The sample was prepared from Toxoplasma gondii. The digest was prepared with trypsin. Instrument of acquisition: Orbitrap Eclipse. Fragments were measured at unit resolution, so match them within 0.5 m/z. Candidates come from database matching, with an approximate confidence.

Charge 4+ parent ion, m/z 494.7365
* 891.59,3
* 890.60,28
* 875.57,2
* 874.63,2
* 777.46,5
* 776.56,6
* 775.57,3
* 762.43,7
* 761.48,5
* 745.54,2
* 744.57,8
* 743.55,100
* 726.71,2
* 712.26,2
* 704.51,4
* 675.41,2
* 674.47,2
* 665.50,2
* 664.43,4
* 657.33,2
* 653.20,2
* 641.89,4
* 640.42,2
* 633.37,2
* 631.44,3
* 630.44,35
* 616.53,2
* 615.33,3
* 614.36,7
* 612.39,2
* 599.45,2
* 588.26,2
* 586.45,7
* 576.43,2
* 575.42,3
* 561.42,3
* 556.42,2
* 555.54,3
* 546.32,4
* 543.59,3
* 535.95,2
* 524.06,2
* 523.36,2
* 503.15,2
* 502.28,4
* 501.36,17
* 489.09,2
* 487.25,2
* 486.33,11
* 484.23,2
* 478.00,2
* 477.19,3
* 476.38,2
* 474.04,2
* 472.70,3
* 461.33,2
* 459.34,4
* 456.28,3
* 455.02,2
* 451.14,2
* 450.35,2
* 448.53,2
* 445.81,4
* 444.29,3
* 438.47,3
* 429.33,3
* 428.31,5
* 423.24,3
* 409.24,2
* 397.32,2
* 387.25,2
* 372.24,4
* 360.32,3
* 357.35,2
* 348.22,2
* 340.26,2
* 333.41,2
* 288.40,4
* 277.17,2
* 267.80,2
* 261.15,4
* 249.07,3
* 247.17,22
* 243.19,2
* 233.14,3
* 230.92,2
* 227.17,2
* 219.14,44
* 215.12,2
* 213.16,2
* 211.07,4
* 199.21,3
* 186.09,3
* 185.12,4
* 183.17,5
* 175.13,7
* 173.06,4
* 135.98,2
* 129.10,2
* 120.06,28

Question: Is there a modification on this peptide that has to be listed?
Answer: No, none to report.

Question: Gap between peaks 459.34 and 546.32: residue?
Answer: The gap comes to 86.98. The residue that fits is serine (S), residue mass 87.03.

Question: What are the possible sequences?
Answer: RGDDGLFEDPLSQSFHR (0.99)

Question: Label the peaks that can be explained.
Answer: 120.06 (F immonium), 175.13 (y1), 444.29 (b4), 445.81 (b8^2), 459.34 (y3), 486.33 (y8^2), 501.36 (b5), 502.28 (b5 13C), 546.32 (y4), 614.36 (b6), 615.33 (b6 13C), 674.47 (y5), 743.55 (b7-H2O or y6-H2O), 874.63 (y7), 890.60 (b8), 891.59 (b8 13C)

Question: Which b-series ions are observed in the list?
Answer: b4, b5, b6 and b8.